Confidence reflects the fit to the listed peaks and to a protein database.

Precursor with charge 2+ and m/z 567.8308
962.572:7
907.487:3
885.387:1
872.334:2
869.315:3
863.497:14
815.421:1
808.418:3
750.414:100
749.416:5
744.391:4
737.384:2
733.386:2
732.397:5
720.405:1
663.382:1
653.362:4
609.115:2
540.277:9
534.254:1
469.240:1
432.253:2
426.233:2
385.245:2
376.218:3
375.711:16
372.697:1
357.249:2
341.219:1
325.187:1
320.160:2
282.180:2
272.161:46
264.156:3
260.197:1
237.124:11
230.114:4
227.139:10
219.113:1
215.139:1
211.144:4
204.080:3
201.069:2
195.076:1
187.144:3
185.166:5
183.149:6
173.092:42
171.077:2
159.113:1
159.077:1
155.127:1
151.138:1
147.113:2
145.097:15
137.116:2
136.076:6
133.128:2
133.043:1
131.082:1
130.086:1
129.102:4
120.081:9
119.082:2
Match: TAVIPINGSPR[Label:13C(6)15N(4)]
Match probability: 0.99
Molecular formula: C43[13C]6H85N11[15N]4O15; Calculated monoisotopic mass: 1133.6432 Da; Backbone bonds with an ion: 7 of 10; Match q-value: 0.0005; Protein: Retinoblastoma-associated protein (RB1, P06400); Protein positions: 241-251; Species: Homo sapiens; Neutral mass: 1133.647 Da; Order not shown by the fragments: T1-A2, G8-S9, P10-R11
Annotated peaks:
962.572:7 (y9)
907.487:3 (?)
885.387:1 (?)
872.334:2 (?)
869.315:3 (?)
863.497:14 (y8)
815.421:1 (?)
808.418:3 (?)
750.414:100 (y7)
749.416:5 (b8-NH3)
744.391:4 (?)
737.384:2 (?)
733.386:2 (y7-NH3)
732.397:5 (y7-H2O)
720.405:1 (?)
663.382:1 (?)
653.362:4 (y6)
609.115:2 (?)
540.277:9 (y5)
534.254:1 (?)
469.240:1 (internal-PINGS)
432.253:2 (y8^2)
426.233:2 (y4)
385.245:2 (b4)
376.218:3 (?)
375.711:16 (y7^2)
372.697:1 (?)
357.249:2 (a4)
341.219:1 (?)
325.187:1 (internal-PIN)
320.160:2 (?)
282.180:2 (y2)
272.161:46 (b3)
264.156:3 (?)
260.197:1 (?)
237.124:11 (?)
230.114:4 (?)
227.139:10 (?)
219.113:1 (?)
215.139:1 (?)
211.144:4 (internal-IP)
204.080:3 (?)
201.069:2 (?)
195.076:1 (?)
187.144:3 (?)
185.166:5 (?)
183.149:6 (internal-IP-CO)
173.092:42 (b2)
171.077:2 (?)
159.113:1 (?)
159.077:1 (?)
155.127:1 (?)
151.138:1 (?)
147.113:2 (?)
145.097:15 (a2)
137.116:2 (?)
136.076:6 (?)
133.128:2 (?)
133.043:1 (?)
131.082:1 (?)
130.086:1 (?)
129.102:4 (?)
120.081:9 (?)
119.082:2 (?)

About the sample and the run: The material is from Homo sapiens. Digestion: trypsin. The fragmentation method was HCD, and the measurements were made on Q Exactive Plus.